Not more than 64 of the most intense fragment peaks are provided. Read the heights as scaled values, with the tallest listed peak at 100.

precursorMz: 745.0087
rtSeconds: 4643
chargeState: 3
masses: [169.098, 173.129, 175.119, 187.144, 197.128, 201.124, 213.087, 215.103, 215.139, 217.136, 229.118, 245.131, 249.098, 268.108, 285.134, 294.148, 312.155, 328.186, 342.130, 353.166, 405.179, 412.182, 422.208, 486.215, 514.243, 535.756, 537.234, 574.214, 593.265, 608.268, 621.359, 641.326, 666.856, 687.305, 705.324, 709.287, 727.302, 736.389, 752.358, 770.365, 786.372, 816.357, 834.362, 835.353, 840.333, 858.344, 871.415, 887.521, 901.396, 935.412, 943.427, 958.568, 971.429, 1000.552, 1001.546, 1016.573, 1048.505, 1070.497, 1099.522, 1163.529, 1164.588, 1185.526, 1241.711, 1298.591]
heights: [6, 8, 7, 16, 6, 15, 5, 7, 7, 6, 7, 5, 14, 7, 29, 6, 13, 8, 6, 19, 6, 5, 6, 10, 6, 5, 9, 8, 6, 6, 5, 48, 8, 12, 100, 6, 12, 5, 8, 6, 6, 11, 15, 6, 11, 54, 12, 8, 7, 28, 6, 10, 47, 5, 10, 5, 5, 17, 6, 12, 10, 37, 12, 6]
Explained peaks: 608.27 = y5, 705.32 = y6 +P, 353.17 = y6²⁺, 834.36 = y7 +E, 935.41 = y8 +T, 1048.51 = y9 +L, 1163.53 = y10 +D, 285.13 = b2 +FH, 727.30 = b6, 858.34 = b7 +M, 971.43 = b8 +I, 486.22 = b8²⁺, 1070.50 = b9 +V, 535.76 = b9²⁺, 1185.53 = b10 +D, 593.27 = b10²⁺, 687.31 = y6-H2O, 816.36 = y7-H2O, 709.29 = b6-H2O, 840.33 = b7-H2O, 943.43 = a8, 187.14 = int(LT-CO), 197.13 = int(LT-H2O), 201.12 = int(DL-CO), 213.09 = int(PD), 215.10 = int(VD), 215.14 = int(LT), 217.14 = int(MI-CO), 229.12 = int(DL), 245.13 = int(MI), 328.19 = int(IVD), 342.13 = int(PDE), 574.21 = int(PDETM)
Top hit: FHPDETMIVDLTEPSDQMK
How sure: 99%
Modified residues: none; Mass error: -1.6 ppm; Explained intensity: 66%; Bonds covered: 10 of 18; From protein: ParA family protein (EHO51_09715, A0A3G8M5X7); Location: 85-103

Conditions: Species of origin: Methylocystis hydrogenophila. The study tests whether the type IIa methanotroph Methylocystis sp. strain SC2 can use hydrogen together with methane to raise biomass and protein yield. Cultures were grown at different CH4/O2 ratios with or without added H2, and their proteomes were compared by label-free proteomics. Experimental condition: strain: SC2; material: cells. Digestion was done with trypsin. Spectra from Q Exactive.